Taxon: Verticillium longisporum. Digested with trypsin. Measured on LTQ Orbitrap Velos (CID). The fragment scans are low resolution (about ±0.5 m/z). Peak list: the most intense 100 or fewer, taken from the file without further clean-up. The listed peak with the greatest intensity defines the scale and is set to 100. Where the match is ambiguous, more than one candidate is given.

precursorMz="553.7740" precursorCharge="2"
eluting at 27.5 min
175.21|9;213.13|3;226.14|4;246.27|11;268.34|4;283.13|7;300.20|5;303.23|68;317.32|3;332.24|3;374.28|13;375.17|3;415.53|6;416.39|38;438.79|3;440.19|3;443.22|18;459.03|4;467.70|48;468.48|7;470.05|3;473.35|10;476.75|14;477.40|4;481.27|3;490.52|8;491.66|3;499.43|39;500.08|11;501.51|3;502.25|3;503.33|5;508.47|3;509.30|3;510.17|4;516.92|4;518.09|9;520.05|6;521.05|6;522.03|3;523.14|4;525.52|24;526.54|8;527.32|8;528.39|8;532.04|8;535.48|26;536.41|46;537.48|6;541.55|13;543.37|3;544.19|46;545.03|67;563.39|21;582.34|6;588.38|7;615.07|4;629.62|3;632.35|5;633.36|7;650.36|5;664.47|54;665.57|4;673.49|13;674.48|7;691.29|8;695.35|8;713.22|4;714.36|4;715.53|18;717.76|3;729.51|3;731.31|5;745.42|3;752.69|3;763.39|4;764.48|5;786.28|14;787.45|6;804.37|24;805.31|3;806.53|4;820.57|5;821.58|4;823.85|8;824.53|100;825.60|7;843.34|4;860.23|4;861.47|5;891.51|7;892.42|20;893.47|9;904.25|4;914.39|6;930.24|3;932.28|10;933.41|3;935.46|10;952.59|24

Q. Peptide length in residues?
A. 10 amino acid residues.

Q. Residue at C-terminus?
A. Arginine, symbol R.

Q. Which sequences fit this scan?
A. GPQC[Carbamidomethyl]TFLGAR
Estimated probability: 0.99

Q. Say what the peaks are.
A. 175.21 [y1] | 246.27 [y2] | 283.13 [b3] | 303.23 [y3] | 416.39 [y4] | 443.22 [b4] | 476.75 [y8++] | 525.52 [y9++] | 527.32 [b5-NH3] | 544.19 [b5] | 545.03 [p-H2O++] | 563.39 [y5] | 664.47 [y6] | 665.57 [y6 iso1] | 691.29 [b6] | 786.28 [b7-H2O] | 804.37 [b7] | 805.31 [b7 iso1] | 806.53 [y7-H2O] | 824.53 [y7] | 825.60 [y7 iso1] | 861.47 [b8] | 914.39 [b9-H2O] | 935.46 [y8-NH3] | 952.59 [y8]

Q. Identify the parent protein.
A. chitinase (BN1708_014869, A0A0G4M047), residues 795 to 804 (not unique: other genes encoding it, 3).

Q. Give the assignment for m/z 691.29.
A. It is b6 at m/z 691.29: the first 6 residues (GPQCTF), charge 1+.

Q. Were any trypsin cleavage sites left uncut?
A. There are none.